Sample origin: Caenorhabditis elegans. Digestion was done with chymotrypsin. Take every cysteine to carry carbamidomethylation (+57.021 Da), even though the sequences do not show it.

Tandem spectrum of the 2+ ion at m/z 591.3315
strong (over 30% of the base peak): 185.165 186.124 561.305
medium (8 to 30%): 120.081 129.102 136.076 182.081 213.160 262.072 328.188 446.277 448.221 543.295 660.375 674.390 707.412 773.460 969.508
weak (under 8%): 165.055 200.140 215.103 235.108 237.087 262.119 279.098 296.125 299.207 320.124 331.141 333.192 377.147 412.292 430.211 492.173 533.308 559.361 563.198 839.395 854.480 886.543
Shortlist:
* LVDFGKIINY 99%
Modified residues: none | Share of listed intensity explained: 66% | Cleavages seen: 7 of 9 | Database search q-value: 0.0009 | Protein match: Embryonic developmental protein tofu-6 (tofu-6, Q09293) | Protein positions: 214-223 | Taxon: Caenorhabditis elegans | Precursor neutral mass: 1180.648 Da | Residues the ladder does not order: L1-V2, G5-K6
Peaks accounted for: 120.08 -> Imm-F | 136.08 -> Imm-Y | 182.08 -> y1 | 185.17 -> a2 | 186.12 -> int. GK | 213.16 -> b2 | 215.10 -> int. VD | 279.10 -> y2-NH3 | 296.13 -> y2 | 299.21 -> int. GKI | 320.12 -> int. DFG | 328.19 -> b3 | 333.19 -> int. FGK | 412.29 -> int. GKII | 446.28 -> int. FGKI | 448.22 -> int. DFGK | 660.38 -> b6 | 707.41 -> y6 | 773.46 -> b7 | 854.48 -> y7 | 886.54 -> b8 | 969.51 -> y8